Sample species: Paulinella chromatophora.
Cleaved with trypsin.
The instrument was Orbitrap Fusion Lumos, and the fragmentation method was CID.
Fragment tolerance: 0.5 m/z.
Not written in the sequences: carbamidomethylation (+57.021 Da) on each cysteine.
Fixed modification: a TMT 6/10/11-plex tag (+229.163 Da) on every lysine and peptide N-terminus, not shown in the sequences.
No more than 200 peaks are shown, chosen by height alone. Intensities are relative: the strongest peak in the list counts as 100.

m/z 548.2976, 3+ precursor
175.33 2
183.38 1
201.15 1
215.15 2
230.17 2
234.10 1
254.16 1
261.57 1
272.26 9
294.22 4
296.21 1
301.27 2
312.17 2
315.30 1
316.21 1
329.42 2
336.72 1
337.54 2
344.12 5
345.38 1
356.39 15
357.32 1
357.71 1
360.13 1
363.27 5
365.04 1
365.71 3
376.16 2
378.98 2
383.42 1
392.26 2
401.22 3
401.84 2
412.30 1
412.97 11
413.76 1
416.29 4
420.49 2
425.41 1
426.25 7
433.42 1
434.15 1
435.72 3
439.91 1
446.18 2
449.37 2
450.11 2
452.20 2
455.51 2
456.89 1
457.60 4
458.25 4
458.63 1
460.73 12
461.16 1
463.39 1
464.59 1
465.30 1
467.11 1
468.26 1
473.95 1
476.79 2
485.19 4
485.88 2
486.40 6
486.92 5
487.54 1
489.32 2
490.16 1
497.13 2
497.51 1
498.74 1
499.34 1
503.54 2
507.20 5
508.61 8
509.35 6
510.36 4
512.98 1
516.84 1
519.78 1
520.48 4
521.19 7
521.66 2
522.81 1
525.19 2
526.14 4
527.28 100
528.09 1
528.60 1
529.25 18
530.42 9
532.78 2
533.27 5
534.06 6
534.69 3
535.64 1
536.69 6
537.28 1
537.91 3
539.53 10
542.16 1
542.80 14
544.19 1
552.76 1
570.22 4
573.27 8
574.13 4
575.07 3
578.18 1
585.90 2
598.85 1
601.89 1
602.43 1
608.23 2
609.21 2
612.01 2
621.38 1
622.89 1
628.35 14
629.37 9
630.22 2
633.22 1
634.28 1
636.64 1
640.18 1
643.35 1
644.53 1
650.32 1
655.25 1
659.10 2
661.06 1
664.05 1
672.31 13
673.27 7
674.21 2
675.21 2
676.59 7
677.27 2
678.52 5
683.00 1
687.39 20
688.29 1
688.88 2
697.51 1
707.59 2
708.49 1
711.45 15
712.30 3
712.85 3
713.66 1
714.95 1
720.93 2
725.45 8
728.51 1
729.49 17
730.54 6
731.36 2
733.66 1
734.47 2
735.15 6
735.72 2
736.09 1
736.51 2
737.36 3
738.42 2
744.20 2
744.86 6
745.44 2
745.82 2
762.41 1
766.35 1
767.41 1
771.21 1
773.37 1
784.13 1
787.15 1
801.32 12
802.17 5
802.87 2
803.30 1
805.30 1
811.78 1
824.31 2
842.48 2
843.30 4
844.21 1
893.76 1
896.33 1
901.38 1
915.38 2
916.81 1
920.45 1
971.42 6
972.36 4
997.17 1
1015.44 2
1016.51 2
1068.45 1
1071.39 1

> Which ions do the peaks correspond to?
y3 = 426.25, y4 = 573.27, y5 = 672.31, y6 = 801.32, y6^2 = 401.22, y8 = 1015.44, b2 = 416.29, b3 = 529.25, b4 = 628.35, b5 = 729.49, b6 = 842.48, b5-H2O = 711.45, b6-H2O^2 = 412.97, b8-H2O^2 = 527.28, y5 iso1 = 673.27, b5-H2O iso1 = 712.30, b5 iso1 = 730.54, y6 iso1 = 802.17

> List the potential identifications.
DAIVTLEVM[Oxidation]NHR
Conf.: 99%

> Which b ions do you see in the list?
b2, b3, b4, b5 and b6.

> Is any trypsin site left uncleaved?
Count: 0.

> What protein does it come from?
Large ribosomal subunit protein bL21m (rpl21, B1X5A5), residues 64 to 75.